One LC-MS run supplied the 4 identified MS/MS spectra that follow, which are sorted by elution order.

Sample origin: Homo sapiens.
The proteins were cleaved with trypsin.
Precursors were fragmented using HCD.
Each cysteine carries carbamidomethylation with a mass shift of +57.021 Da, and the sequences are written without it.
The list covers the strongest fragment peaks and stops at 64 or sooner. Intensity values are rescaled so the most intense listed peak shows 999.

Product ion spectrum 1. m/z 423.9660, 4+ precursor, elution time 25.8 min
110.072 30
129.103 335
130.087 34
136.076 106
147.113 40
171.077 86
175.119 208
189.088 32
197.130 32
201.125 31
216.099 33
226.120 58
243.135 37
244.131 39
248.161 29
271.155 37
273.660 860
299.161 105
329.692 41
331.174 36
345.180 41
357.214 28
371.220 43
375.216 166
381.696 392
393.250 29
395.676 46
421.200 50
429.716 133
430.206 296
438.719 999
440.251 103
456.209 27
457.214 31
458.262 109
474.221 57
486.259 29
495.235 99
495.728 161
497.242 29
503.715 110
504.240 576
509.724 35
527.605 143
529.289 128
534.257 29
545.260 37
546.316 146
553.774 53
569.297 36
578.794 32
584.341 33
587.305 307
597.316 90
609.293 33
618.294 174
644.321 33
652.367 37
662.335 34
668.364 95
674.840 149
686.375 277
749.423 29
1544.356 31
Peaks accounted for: y1+ +R (175.12) | y3+++ +GR (130.09) | y5+ +GT (546.32) | y5++ (273.66) | y6++ +D (331.17) | y7++ +T (381.70) | y8++ +N (438.72) | y9++ +M (504.24) | y10++ +V (553.77) | y11++ +E (618.29) | y12++ +I (674.84) | b3+ +TDK (345.18) | b4+ +I (458.26) | b5+ +E (587.31) | b6+ +V (686.38) | y3-NH3+ (371.22) | y5-NH3+ (529.29) | y8-H2O++ (429.72) | y8-NH3++ (430.21) | y9-H2O++ (495.24) | y9-NH3++ (495.73) | y10-NH3++ (545.26) | y11-H2O++ (609.29) | b4-H2O+ (440.25) | b5-H2O+ (569.30) | b6-H2O+ (668.36) | a2+ (189.09) | NT internal (216.10) | IE internal (243.14) | DK internal (244.13) | DKI internal (357.21) | DKIE internal (486.26)
Sequences that fit:
1) TDKIEVMNTDGTGRR, 99%

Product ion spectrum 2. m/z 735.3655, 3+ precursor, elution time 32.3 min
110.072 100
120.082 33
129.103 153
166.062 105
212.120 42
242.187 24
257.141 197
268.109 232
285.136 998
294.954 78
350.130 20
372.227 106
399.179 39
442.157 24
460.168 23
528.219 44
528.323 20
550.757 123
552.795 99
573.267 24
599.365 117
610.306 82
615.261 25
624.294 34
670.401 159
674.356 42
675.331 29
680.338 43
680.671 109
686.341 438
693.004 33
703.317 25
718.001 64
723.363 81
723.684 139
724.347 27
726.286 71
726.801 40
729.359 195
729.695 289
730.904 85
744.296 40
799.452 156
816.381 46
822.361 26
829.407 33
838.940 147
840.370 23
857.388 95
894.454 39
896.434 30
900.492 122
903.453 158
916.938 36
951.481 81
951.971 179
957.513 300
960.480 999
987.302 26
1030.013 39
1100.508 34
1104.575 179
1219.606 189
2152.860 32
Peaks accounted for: y3+ +PQK (372.23) | y4+ +R (528.32) | y5+ +A (599.37) | y6+ +A (670.40) | y7+ +E (799.45) | y8+ +T (900.49) | y9+ +G (957.51) | y10+ +F (1104.58) | y10++ (552.80) | y11+ +D (1219.61) | y11++ (610.31) | y12++ +K (674.36) | y13++ +L (730.90) | y15++ +SE (838.94) | y16++ +Q[+0.9840] (903.45) | y17++ +N (960.48) | y18+++ +H (686.34) | b2+ +FH (285.14) | b3+ +N (399.18) | b4+ +Q[+0.9840] (528.22) | b5+ +S (615.26) | b6+ +E (744.30) | b7+ +L (857.39) | b9+ +KD (1100.51) | b9++ (550.76) | b10++ +F (624.29) | b12++ +GT (703.32) | b16++ (916.94) | y1-H2O+ (129.10) | y16-H2O++ (894.45) | y17-H2O++ (951.48) | y17-NH3++ (951.97) | b6-H2O+ (726.29) | a2+ (257.14) | parent-H2O+++ (729.36) | parent-NH3+++ (729.70) | LK internal (242.19) | NQ[+0.9840]SE internal (460.17) | imm(H) (110.07) | imm(F) (120.08)
Sequences that fit:
1) FHNQ[+0.9840]SELKDFGTEAARPQK, 99%

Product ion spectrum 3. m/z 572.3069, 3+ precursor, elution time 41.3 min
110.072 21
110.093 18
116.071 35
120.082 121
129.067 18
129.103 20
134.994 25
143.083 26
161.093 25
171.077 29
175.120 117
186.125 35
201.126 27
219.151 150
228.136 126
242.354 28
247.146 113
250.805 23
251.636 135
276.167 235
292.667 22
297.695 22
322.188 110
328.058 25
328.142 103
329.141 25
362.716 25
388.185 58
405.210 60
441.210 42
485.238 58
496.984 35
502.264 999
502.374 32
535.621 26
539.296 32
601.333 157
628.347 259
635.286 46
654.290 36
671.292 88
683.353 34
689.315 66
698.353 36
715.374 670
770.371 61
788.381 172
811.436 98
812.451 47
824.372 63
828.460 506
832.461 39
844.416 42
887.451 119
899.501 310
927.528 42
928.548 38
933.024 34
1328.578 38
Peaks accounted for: y1+ +R (175.12) | y2+ +T (276.17) | y3+ +E (405.21) | y4+ +P (502.26) | y4++ (251.64) | y5+ +V (601.33) | y6+ +N (715.37) | y7+ +L (828.46) | y8+ +V (927.53) | b4+ (388.19) | b7+ +ATQ[+0.9840] (689.32) | b8+ +V (788.38) | b9+ +V (887.45) | y4-NH3+ (485.24) | y6-NH3+ (698.35) | y7-NH3+ (811.44) | b2-H2O+ (171.08) | b5-H2O+ (441.21) | b8-H2O+ (770.37) | a2+ (161.09) | AA internal (143.08) | LN internal (228.14)
Sequences that fit:
1) STQAATQ[+0.9840]VVLNVPETR, 98%

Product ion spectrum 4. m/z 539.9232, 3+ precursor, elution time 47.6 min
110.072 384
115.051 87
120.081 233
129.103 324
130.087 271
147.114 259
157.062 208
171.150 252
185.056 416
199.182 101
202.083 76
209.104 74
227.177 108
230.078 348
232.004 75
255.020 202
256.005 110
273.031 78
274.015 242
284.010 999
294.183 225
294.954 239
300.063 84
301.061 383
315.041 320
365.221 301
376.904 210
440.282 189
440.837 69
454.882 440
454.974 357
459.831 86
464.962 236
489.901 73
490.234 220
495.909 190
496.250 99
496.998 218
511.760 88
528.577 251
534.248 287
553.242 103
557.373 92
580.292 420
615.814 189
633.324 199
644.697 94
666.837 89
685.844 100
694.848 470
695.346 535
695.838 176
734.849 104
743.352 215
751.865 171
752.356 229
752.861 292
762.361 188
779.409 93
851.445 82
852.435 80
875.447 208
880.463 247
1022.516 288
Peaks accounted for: y1+ +K (147.11) | y2+ +F (294.18) | y3+ +A (365.22) | y5+ +HM (633.32) | y6+ +E (762.36) | y7+ +L (875.45) | y8+ +F (1022.52) | y8++ (511.76) | y9++ +H (580.29) | y10++ +A (615.81) | y12++ +GT (694.85) | y13++ +N[+0.9840] (752.36) | b2+ +NN[+0.9840] (230.08) | y1-H2O+ (129.10) | y1-NH3+ (130.09) | y12-H2O++ (685.84) | y13-H2O++ (743.35) | b10-NH3++ (553.24) | a2+ (202.08) | parent-NH3+++ (534.25) | imm(H) (110.07) | imm(F) (120.08) | y12++ M+1 (695.35) | y13++ M+1 (752.86)
Sequences that fit:
1) NN[+0.9840]GTAHFLEHMAFK, 95%